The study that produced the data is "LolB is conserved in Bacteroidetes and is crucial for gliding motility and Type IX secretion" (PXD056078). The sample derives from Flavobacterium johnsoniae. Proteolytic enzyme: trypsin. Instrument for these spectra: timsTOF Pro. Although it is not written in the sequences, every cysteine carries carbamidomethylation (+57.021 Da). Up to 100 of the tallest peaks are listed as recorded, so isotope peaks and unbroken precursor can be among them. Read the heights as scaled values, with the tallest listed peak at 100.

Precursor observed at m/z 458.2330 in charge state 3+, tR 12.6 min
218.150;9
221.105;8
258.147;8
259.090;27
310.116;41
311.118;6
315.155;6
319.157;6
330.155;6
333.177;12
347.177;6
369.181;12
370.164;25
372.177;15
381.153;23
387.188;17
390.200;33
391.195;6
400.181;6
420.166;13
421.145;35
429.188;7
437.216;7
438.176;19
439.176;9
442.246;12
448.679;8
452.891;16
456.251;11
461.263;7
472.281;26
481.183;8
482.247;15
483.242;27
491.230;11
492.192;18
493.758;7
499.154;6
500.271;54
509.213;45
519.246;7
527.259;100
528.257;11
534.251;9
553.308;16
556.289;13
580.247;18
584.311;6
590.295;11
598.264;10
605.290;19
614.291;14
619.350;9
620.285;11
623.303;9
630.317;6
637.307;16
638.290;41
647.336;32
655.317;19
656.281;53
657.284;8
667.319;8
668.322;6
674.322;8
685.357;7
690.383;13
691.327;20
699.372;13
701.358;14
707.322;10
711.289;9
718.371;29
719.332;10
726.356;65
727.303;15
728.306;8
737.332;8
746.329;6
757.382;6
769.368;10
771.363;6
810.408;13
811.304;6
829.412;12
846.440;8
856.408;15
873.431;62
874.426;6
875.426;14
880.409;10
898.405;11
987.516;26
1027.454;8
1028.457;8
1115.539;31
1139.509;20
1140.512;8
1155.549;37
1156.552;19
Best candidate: KEEIFAQHGDAK (confidence 99%)
Precursor mass error: -0.8 ppm
Intensity explained: 56%
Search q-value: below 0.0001
Observed mass: 1371.677 Da
Residues the ladder does not order: K1-E2, A11-K12
Annotated peaks: y2 (218.15), y3 (333.18), y4 (390.20), y5 (527.26), y6 (655.32), y7 (726.36), y8 (873.43), y8^2+ (437.22), y9^2+ (493.76), y10 (1115.54), b2 (258.15), b3 (387.19), b4 (500.27), b5 (647.34), b6 (718.37), b7 (846.44), b10 (1155.55), y6-H2O (637.31), y6-NH3 (638.29), y6-H2O^2+ (319.16), y8-NH3 (856.41), y11-NH3^2+ (614.29), b3-H2O (369.18), b3-NH3 (370.16), b4-NH3 (483.24), b5-NH3 (630.32), b6-NH3 (701.36), b7-NH3 (829.41), b11-NH3^2+ (605.29), a4 (472.28), a5 (619.35), a6 (690.38), int HGD (310.12), int EEI (372.18), int HGDA (381.15), int QHGD (438.18), int EEIF (519.25), int HGD M+1 (311.12), int QHGD M+1 (439.18), b10 M+1 (1156.55)